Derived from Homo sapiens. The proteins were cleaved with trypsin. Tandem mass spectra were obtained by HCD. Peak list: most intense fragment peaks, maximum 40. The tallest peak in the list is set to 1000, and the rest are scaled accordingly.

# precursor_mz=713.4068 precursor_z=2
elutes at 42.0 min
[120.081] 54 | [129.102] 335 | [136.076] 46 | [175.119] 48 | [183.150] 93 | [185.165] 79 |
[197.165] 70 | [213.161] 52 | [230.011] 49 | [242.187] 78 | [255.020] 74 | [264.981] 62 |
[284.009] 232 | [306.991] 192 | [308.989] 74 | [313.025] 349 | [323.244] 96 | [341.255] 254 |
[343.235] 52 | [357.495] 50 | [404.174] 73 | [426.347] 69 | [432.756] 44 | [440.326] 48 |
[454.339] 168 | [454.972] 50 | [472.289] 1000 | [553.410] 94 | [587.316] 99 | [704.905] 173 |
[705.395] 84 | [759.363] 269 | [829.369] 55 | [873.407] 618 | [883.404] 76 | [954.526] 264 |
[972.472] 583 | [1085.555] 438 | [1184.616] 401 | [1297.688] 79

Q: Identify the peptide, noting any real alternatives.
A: KLVIVNGDDPLSR
Confidence in the match: high, 99%
Other contenders: none found

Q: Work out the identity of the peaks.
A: {"y1": 175.119, "internal LV-CO": 185.165, "internal LV": 213.161, "b2": 242.187, "b3-H2O": 323.244, "b3": 341.255, "a4": 426.347, "b4": 454.339, "y4": 472.289, "b5": 553.410, "y5": 587.316, "y7": 759.363, "y8": 873.407, "b9": 954.526, "y9": 972.472, "y10": 1085.555, "y11": 1184.616}

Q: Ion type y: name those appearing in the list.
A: y1, y4, y5, y7, y8, y9, y10 and y11.

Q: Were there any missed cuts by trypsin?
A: 1, C-terminal to K1.

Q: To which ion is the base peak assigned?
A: The peak at m/z 472.289 is assigned to y4, which represents the last 4 residues (PLSR), charge 1+.

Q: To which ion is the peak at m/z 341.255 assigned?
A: The signal at m/z 341.255 is annotated b3: the first 3 residues (KLV), charge 1+.